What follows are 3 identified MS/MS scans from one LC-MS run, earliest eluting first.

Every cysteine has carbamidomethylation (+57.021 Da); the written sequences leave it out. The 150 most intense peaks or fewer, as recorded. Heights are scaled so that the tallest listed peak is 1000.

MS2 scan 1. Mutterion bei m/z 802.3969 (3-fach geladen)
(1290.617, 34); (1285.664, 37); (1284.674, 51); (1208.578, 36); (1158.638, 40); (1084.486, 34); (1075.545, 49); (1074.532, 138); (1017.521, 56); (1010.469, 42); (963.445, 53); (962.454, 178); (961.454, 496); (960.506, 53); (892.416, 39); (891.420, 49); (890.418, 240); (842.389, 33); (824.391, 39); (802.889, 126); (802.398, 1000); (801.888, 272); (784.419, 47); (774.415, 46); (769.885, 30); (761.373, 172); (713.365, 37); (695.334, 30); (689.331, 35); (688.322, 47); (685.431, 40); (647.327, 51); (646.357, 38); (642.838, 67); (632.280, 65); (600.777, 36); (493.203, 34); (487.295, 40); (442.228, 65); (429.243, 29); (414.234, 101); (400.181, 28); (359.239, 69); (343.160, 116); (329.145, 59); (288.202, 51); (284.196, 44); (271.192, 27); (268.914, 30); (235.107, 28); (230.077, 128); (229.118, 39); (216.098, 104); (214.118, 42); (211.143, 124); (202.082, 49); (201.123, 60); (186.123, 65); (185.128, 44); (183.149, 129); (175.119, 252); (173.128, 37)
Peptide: IDNVTTSQSSSPLIAENCQAIR via the M+1 peak
How sure: secure
Theoretical neutral mass: 2403.1700 Da; Intensity explained: 54%; Source protein: Uncharacterized protein (TRIADDRAFT_62246, B3SD89); Residues whose order the peaks leave open: I1-D2, T5-S11, P12-L13
Labelled peaks: 175.119 y1, 183.149 int. PL-CO, 185.128 int. IA, 186.123 int. NV-CO, 201.123 a2, 202.082 int. DN-CO, 211.143 int. PL, 214.118 int. NV, 216.098 int. SQ, 229.118 b2, 230.077 int. DN, 288.202 y2, 329.145 int. DNV, 343.160 b3, 359.239 y3, 414.234 a4, 442.228 b4, 487.295 y4, 642.838 y11^2, 647.327 y5, 761.373 y6, 842.389 b8-NH3, 890.418 y7, 891.420 y7 13C, 961.454 y8, 962.454 y8 13C, 1074.532 y9, 1075.545 y9 13C, 1284.674 y11

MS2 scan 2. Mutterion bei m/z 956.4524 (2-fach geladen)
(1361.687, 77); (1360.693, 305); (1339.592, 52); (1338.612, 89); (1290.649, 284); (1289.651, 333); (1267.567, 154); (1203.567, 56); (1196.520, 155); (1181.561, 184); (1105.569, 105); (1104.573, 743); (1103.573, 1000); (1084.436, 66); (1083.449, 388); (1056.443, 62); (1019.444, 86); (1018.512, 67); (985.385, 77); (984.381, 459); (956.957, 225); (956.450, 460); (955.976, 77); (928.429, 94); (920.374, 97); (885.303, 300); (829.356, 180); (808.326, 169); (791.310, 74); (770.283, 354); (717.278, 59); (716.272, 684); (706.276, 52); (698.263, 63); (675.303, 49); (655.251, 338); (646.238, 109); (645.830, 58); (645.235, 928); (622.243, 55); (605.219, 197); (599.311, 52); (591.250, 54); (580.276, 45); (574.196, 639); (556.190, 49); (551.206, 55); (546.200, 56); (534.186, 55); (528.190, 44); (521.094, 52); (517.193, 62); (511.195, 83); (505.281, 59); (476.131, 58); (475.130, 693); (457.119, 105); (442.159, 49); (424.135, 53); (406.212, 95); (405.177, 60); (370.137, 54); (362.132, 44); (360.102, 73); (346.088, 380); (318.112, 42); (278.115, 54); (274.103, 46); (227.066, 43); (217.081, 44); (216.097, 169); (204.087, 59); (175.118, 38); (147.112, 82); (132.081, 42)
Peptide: GDTNYAWPTSEIAVMGAK via the M+1 peak
How sure: probable
Theoretical neutral mass: 1909.8880 Da; Intensity explained: 29%; Source protein: Propionyl-CoA carboxylase beta chain, mitochondrial (TRIADDRAFT_52211, B3RM28); Residues whose order the peaks leave open: G1-T3, N4-Y5, P8-A13, M15-A17
Labelled peaks: 147.112 y1, 274.103 b3, 370.137 b4-H2O, 406.212 y4, 505.281 y5, 534.186 b5-NH3, 551.206 b5, 605.219 b6-NH3, 622.243 b6, 791.310 b7-NH3, 808.326 b7, 1103.573 y11, 1104.573 y11 13C, 1105.569 y11 13C2, 1289.651 y12, 1290.649 y12 13C, 1360.693 y13, 1361.687 y13 13C

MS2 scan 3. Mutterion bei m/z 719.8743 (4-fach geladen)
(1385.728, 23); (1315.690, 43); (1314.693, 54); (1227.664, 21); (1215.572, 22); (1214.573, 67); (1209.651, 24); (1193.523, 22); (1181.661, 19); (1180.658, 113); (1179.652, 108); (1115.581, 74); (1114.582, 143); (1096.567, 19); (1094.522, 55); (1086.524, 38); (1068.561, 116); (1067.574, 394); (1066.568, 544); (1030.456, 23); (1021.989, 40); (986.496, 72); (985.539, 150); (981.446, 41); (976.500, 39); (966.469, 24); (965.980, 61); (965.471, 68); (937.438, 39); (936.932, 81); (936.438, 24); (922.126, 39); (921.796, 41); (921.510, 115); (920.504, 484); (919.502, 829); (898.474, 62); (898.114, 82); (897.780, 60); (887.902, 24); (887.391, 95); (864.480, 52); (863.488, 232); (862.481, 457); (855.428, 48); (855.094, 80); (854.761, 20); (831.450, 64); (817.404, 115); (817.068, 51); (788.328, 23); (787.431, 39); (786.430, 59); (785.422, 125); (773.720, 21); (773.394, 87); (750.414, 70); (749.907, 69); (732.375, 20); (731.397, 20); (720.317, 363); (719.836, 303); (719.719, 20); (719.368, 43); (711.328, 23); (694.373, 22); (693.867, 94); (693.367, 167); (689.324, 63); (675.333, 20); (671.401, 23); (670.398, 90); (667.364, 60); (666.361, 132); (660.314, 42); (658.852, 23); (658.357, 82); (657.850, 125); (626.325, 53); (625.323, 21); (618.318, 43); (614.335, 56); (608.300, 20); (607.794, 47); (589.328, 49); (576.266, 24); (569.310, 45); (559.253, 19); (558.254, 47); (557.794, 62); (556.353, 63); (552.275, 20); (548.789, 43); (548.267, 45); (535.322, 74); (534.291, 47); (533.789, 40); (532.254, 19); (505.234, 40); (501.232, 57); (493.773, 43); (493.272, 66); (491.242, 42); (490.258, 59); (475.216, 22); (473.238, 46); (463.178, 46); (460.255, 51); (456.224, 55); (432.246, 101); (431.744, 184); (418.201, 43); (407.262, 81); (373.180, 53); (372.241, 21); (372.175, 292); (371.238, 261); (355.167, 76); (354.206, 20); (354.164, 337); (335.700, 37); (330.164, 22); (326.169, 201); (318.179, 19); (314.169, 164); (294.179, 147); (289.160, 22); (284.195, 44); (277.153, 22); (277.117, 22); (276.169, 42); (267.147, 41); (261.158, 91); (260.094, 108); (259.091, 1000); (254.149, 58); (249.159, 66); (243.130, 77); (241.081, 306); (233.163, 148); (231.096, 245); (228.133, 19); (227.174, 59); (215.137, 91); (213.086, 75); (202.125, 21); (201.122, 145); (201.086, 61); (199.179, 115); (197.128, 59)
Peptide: LAELMERDQQYLASLESLDNGKPVR via the M+1 peak
How sure: secure
Theoretical neutral mass: 2874.4546 Da; Intensity explained: 24%; Source protein: Aldehyde dehydrogenase domain-containing protein (TRIADDRAFT_37388, B3RSM9); Residues whose order the peaks leave open: L1-A2, E6-Q9, S17-L18, G21-K22, P23-R25
Labelled peaks: 314.169 b3, 330.164 int. SLE, 335.700 y6^2, 354.206 y3-NH3, 371.238 y3, 372.241 y3 13C, 493.272 y9^2, 493.773 y9^2 13C, 548.789 y10-H2O^2, 556.353 y5, 557.794 y10^2, 607.794 b10^2, 608.300 b10^2 13C, 614.335 y11^2, 657.850 y12^2, 658.357 y12^2 13C, 658.852 y12^2 13C2, 670.398 y6, 671.401 y6 13C, 689.324 b11^2, 693.367 y13^2, 693.867 y13^2 13C, 694.373 y13^2 13C2, 749.907 y14^2, 750.414 y14^2 13C, 773.394 y20^3, 785.422 y7, 786.430 y7 13C, 787.431 y7 13C2, 817.068 y21^3, 817.404 y21^3 13C, 831.450 y15^2, 854.761 y22^3, 855.094 y22^3 13C, 855.428 y22^3 13C2, 897.780 y23^3, 898.114 y23^3 13C, 985.539 y9, 1086.524 b9, 1094.522 b19-H2O^2, 1096.567 y10-H2O, 1114.582 y10, 1115.581 y10 13C, 1209.651 y11-H2O, 1214.573 b10, 1215.572 b10 13C, 1227.664 y11, 1314.693 y12, 1315.690 y12 13C, 1385.728 y13

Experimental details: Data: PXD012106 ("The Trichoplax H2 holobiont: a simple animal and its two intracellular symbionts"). Sample origin: Trichoplax sp. H2. Conditions of this sample: material: whole animals. Digest: trypsin. Note that the data were acquired on Q Exactive with HCD fragmentation.